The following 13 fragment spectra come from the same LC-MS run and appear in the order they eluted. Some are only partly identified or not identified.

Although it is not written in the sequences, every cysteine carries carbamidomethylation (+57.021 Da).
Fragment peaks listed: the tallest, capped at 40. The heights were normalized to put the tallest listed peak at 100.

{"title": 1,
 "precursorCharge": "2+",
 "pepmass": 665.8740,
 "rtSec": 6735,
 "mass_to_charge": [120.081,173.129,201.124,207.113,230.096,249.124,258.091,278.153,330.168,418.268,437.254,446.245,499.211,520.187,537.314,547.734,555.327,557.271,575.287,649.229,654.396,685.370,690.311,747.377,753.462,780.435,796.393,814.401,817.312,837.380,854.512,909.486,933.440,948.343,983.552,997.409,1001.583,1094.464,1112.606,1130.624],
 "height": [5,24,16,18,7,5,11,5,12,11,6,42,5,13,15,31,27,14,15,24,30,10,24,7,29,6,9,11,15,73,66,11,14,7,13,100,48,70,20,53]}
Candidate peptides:
#1 SLEFTVVHTIGK 99%
Interpreted peaks:
Imm-F: 120.08
a2: 173.13
b2: 201.12
int. FT: 249.12
b3: 330.17
y4: 418.27
int. TVVH: 437.25
y5-H2O: 537.31
y5: 555.33
y6: 654.40
y7: 753.46
y8: 854.51
y9: 1001.58
y10-H2O: 1112.61
y10: 1130.62
Probable co-eluting peptide: SFPCFDEPAMK/2 at m/z 664.79, with y2 278.15, y4 446.25, y5 575.29, y6 690.31, y7 837.38, y8 997.41, y9 1094.46

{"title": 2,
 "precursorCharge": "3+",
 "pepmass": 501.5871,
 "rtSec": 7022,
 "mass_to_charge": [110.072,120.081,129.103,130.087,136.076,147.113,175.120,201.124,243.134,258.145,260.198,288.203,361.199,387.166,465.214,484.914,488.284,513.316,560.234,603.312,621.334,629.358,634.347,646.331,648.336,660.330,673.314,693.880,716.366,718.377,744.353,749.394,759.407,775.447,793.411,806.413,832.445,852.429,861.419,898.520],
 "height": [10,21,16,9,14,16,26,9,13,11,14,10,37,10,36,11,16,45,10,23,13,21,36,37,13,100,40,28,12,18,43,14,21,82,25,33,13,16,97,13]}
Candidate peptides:
#1 HMLSFGAVGDDVVR 90%
Interpreted peaks:
Imm-H: 110.07
Imm-F: 120.08
y1: 175.12
y4: 488.28
y5: 603.31
y6: 660.33
b6: 673.31
b7: 744.35
y7: 759.41

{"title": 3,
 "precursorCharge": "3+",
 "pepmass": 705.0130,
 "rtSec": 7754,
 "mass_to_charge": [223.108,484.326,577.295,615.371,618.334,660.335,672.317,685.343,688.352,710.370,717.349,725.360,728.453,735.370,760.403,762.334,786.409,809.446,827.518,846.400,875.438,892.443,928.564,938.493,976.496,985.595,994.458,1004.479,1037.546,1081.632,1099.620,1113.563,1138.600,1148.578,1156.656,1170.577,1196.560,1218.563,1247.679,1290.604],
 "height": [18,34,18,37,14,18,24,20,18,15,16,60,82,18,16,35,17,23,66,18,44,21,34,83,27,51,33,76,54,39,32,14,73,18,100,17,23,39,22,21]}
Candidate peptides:
#1 RVEFVEDEVDAVGVYSGSR 90%
Interpreted peaks:
y7: 725.36
b6: 760.40
b7: 875.44
b8: 1004.48
b10: 1218.56

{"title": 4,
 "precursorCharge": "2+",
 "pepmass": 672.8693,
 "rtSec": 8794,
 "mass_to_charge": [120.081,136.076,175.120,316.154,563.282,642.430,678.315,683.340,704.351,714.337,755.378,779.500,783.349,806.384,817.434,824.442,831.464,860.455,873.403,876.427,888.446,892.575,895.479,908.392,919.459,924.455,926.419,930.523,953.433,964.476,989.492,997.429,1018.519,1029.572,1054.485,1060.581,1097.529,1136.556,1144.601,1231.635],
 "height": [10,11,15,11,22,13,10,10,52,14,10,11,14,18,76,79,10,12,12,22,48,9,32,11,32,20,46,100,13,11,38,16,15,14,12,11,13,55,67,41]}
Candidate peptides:
#1 ISDVLLTNWQR 99%
Interpreted peaks:
y1: 175.12
b3: 316.15
y5: 704.35
y6: 817.43
y7: 930.52
y8: 1029.57
y9: 1144.60
y10: 1231.64

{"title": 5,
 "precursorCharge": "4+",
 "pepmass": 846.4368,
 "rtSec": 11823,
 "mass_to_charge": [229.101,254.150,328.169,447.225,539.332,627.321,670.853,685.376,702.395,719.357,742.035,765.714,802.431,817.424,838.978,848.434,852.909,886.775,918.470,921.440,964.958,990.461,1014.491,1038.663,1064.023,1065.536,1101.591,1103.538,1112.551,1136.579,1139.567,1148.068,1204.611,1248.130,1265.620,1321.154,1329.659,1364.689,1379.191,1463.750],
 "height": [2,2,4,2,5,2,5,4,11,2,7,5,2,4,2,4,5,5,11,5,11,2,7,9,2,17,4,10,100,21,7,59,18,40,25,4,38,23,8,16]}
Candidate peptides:
#1 GITVASPVYSIAPVVSHCSGPYVQLDEAGRPR 90%
Interpreted peaks:
b3-H2O: 254.15
int. SPVY: 447.23
y6: 685.38
y20+++: 742.04
y21+++: 765.71
y15++: 852.91
y24+++: 886.78
y16++: 921.44
y17++: 964.96
y18++: 1014.49
y19++: 1064.02
y20-H2O++: 1103.54
y20++: 1112.55
y21++: 1148.07
y22++: 1204.61
y23++: 1248.13
y24-NH3++: 1321.15
y24++: 1329.66
y25++: 1379.19

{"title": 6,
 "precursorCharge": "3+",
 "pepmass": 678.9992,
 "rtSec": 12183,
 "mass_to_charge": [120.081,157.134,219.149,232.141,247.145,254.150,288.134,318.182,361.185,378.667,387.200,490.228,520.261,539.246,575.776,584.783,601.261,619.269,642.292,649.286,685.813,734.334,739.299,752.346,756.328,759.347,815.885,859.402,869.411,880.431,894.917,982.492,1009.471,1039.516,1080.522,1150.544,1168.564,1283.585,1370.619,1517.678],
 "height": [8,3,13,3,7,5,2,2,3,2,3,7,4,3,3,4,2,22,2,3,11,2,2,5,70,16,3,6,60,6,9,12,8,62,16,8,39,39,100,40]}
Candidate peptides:
#1 VFASLFSDEGLLHEEEGR 99%
Interpreted peaks:
Imm-F: 120.08
a2: 219.15
y2: 232.14
b2: 247.15
b3: 318.18
y3: 361.19
y6++: 378.67
b4-H2O: 387.20
y4: 490.23
y9++: 520.26
y10-H2O++: 575.78
y10++: 584.78
y5-H2O: 601.26
y5: 619.27
y11++: 642.29
y12++: 685.81
y6-NH3: 739.30
y6: 756.33
y13++: 759.35
y14++: 815.89
y15++: 859.40
y7: 869.41
y16++: 894.92
y8: 982.49
y9: 1039.52
y10-H2O: 1150.54
y10: 1168.56
y11: 1283.59
y12: 1370.62
y13: 1517.68

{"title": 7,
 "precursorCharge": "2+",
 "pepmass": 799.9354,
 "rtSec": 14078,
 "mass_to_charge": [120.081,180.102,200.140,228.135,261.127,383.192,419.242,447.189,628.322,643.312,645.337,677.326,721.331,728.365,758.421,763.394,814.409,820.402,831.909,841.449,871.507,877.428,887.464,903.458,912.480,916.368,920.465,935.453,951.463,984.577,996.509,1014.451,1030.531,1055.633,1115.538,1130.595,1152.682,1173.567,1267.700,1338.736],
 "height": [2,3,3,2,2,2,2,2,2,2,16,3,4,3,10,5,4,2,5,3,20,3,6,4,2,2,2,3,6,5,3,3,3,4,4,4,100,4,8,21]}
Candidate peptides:
#1 LM(ox)ADPAILLPEFPR 99%
Interpreted peaks:
Imm-F: 120.08
b2: 261.13
b4-CH4SO: 383.19
y3: 419.24
b4: 447.19
y5: 645.34
b7: 728.37
y6: 758.42
b8: 841.45
y7: 871.51
y8: 984.58
y9: 1055.63
y10: 1152.68
y11: 1267.70
y12: 1338.74

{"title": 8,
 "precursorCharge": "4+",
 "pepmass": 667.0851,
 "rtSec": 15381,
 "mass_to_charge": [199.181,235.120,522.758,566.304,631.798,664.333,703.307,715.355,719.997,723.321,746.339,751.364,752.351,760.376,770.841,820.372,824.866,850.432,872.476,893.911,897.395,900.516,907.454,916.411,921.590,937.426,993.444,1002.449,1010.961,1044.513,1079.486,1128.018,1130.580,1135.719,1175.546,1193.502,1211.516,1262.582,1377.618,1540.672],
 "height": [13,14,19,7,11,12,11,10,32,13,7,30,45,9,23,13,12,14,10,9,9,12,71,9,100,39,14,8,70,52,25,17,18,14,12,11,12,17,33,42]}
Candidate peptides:
#1 LLALPHFSFVYDSMHGVSGPYAEK 99%
Interpreted peaks:
a2: 199.18
int. PH: 235.12
y10++: 522.76
y12++: 631.80
y6: 664.33
int. PHFSFV: 715.36
y19+++: 720.00
y7: 751.36
y20+++: 752.35
y14++: 770.84
y15++: 820.37
y8: 850.43
y16++: 893.91
y9: 907.45
y17++: 937.43
y18-NH3++: 1002.45
y18++: 1010.96
y10: 1044.51
y19++: 1079.49
y20++: 1128.02
y11: 1175.55
y12: 1262.58
y13: 1377.62
y14: 1540.67

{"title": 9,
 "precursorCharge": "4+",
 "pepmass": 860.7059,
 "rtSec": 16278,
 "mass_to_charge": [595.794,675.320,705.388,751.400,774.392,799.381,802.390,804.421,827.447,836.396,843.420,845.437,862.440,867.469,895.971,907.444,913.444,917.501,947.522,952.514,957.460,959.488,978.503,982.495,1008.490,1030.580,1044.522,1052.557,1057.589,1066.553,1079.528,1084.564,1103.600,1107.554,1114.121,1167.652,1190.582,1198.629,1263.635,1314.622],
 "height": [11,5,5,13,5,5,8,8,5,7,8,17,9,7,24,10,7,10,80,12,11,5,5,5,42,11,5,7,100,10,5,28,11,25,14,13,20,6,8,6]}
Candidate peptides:
#1 TADGGEQGQLQQLPLLHDDLLLHPVAEGIYAK 90%
Interpreted peaks:
y19+++: 705.39
y7: 751.40
y15++: 827.45
y16++: 895.97
y9: 947.52
y17++: 952.51
y19++: 1057.59
y10-H2O: 1066.55
y10: 1084.56
y20++: 1114.12

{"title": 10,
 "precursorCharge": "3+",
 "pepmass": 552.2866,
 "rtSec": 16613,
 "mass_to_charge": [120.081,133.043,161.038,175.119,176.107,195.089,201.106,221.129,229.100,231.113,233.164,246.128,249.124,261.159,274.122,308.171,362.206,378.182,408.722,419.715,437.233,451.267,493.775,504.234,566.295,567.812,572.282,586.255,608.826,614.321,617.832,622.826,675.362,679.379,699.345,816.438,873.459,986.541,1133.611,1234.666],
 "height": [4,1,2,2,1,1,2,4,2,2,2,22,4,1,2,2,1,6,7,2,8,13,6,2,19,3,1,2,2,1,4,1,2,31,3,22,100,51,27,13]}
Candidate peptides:
#1 CIFTFLGHLDYLR 99%
Interpreted peaks:
Imm-F: 120.08
a1: 133.04
y1: 175.12
int. GH: 195.09
int. FT-CO: 221.13
int. FT-H2O: 231.11
int. IF-CO: 233.16
a2: 246.13
int. FT: 249.12
int. IF: 261.16
b2: 274.12
int. LGH: 308.17
int. IFT: 362.21
y6++: 408.72
y7++: 437.23
y3: 451.27
y8++: 493.78
y4: 566.30
y10-H2O++: 608.83
y10++: 617.83
y5: 679.38
y6: 816.44
y7: 873.46
y8: 986.54
y9: 1133.61
y10: 1234.67

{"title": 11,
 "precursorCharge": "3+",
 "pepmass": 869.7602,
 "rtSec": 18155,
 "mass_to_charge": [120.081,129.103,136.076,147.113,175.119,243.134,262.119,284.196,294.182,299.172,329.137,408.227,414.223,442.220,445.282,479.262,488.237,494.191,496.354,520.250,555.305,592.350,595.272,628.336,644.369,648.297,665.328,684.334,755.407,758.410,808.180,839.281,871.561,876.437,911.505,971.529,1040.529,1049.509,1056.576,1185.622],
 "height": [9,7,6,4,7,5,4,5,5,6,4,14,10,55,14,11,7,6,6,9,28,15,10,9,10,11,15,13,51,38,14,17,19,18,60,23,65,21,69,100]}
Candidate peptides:
#1 TSTGECEFDKVLSLEGVYLANFK 90%
Interpreted peaks:
Imm-F: 120.08
y1-H2O: 129.10
Imm-Y: 136.08
y1: 147.11
y2: 294.18
int. LAN: 299.17
y3: 408.23
y4: 479.26
y5: 592.35
y6: 755.41
y8: 911.51
y9: 1040.53

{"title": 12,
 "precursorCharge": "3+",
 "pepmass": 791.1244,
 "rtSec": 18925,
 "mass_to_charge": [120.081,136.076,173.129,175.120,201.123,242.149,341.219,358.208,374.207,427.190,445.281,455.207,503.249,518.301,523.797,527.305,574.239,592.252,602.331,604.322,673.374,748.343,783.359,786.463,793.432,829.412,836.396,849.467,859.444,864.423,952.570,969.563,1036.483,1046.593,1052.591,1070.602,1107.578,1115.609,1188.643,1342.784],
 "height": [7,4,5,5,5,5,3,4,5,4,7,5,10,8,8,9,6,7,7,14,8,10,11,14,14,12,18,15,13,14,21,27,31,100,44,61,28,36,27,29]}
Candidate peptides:
#1 LGTVKLEVETLAAPYLEVLNAK 90%
Interpreted peaks:
Imm-Y: 136.08
y2-NH3: 201.12
int. PYL: 374.21
y4: 445.28
int. PYLE: 503.25
y9++: 523.80
b10-NH3++: 527.31
y6: 673.37
y7: 786.46
b15++: 793.43
b9: 969.56
y9: 1046.59
b10-H2O: 1052.59
b10: 1070.60
y11: 1188.64

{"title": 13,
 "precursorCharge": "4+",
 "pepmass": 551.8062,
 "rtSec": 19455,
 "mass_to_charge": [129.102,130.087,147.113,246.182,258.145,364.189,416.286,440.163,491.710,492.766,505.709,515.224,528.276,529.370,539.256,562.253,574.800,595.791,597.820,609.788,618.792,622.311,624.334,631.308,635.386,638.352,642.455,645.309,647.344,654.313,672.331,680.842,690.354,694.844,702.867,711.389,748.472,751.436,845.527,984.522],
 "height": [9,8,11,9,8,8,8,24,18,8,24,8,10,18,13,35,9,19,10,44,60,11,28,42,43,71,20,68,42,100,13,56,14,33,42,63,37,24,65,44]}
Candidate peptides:
#1 LKDVHYLDLADAVISYLQK 60%
#2 other 40%
Interpreted peaks:
y1-H2O: 129.10
y1-NH3: 130.09
y1: 147.11
y2-NH3: 258.15
b8++: 492.77
y5: 638.35
y6: 751.44
b8: 984.52

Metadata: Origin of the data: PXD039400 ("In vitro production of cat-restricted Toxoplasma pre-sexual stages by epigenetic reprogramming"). The study's record names Homo sapiens and Toxoplasma gondii RH. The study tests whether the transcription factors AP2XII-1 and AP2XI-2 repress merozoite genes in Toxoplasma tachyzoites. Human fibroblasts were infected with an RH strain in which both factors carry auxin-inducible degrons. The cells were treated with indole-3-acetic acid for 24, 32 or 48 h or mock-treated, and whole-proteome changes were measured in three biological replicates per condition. Infected human fibroblasts were lysed in cell lysis buffer. Proteins were stacked on a NuPAGE gel and digested in-gel with trypsin. NanoLC-MS/MS used a 200 cm µPAC column, a 360-min gradient and a Q Exactive HF. Sample conditions: strain: RH AP2XII-1 mAID / AP2XI-2 mAID; material: infected human foreskin fibroblast cells; genotype: AP2XII-1 and AP2XI-2 conditional double knockdown (auxin-inducible degron); treatment: indole-3-acetic acid (AP2 depletion); time: 48 h; medium: DMEM with 10% fetal bovine serum. Digested with trypsin. Instrument: Q Exactive HF.